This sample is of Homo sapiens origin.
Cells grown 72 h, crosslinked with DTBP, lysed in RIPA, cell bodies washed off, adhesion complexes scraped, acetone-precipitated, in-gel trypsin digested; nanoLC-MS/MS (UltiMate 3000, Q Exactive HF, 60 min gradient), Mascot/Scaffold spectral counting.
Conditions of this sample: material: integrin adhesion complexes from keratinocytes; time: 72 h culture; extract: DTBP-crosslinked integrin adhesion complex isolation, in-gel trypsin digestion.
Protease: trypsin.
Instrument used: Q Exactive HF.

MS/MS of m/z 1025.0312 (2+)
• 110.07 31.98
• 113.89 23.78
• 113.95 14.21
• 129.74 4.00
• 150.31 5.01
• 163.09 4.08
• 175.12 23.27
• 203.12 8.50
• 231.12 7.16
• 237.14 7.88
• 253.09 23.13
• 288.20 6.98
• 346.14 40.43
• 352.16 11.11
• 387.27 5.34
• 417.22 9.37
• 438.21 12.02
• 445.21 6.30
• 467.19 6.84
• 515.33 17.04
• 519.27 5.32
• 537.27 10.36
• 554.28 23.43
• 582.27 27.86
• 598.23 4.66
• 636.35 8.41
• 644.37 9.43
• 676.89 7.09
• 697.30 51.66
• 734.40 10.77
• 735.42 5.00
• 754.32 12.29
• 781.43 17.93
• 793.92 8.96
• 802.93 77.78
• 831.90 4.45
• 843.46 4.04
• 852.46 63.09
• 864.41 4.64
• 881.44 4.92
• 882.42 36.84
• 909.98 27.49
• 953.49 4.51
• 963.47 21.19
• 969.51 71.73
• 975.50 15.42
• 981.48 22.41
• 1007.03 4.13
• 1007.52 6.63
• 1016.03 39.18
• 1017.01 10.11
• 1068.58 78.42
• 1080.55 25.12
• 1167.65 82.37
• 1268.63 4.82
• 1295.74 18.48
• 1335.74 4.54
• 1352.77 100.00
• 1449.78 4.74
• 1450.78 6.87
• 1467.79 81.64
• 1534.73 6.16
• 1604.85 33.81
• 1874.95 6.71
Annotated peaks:
110.07 → imm(H)
175.12 → y1
203.12 → a2
231.12 → b2
237.14 → int. VH
253.09 → int. HD
288.20 → y2
346.14 → b3
352.16 → int. DVH
387.27 → y3
417.22 → a4
438.21 → int. HDGK
445.21 → b4
467.19 → int. DVHD
515.33 → y4
554.28 → a5
582.27 → b5
644.37 → y5
676.89 → y12 2+
697.30 → b6
734.40 → y13 2+
754.32 → b7
781.43 → y6
793.92 → y14-H2O 2+
802.93 → y14 2+
831.90 → b15 2+
843.46 → y15-H2O 2+
852.46 → y15 2+
864.41 → b8-H2O
881.44 → b16 2+
909.98 → y16 2+
953.49 → a9
963.47 → b9-H2O
969.51 → y8
975.50 → y17 2+
981.48 → b9
1016.03 → parent-H2O 2+
1068.58 → y9
1080.55 → b10
1167.65 → y10
1268.63 → b12
1295.74 → y11
1335.74 → y12-NH3
1352.77 → y12
1449.78 → y13-H2O
1450.78 → y13-NH3
1467.79 → y13
1534.73 → b14
1604.85 → y14
1874.95 → b17
Peptide: VMDVHDGKVVSTHEQVLR (confidence 99%)
Modifications: none | Elemental formula: C87H145N27O28S | Monoisotopic mass: 2048.0473 Da | Precursor error: +0.3 ppm | Explained intensity: 89% | Bonds covered: 16 of 17 | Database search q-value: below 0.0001 | Protein match: Keratin, type I cytoskeletal 14 (KRT14, P02533) | Residues: 452-469 | Protein's organism: Homo sapiens